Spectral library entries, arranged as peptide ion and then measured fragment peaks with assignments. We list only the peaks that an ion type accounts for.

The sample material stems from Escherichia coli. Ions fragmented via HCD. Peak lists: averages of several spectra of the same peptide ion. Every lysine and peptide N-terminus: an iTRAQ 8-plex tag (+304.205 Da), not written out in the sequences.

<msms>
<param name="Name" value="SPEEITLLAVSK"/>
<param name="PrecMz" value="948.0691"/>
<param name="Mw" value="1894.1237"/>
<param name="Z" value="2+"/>
<mass>305.212 356.147 364.250 392.244 451.317 469.233 538.350 618.345 637.419 683.365 708.461 747.387 821.542 860.464 939.049 943.500 961.516 1035.670 1036.687 1056.587 1074.603 1187.683 1258.733 1503.889</mass>
<abundance>3275 1683 974 9999 4514 536 3869 1059 1609 507 2481 3012 1268 1127 457 1024 1036 1141 460 1203 2701 1380 1540 2637</abundance>
<label>"tag ion" "int PEE" "a1+" "b1+" "y1+" "int PEEI" "y2+" "b3+" "y3+" "int PEEITL" "y4+" "b4+" "y5+" "b5+" "prec-H2O++" "b6-H2O+" "b6+" "y7+" "y7+ isotope" "b7-H2O+" "b7+" "b8+" "b9+" "y11+"</label>
</msms>
Confidence: 99%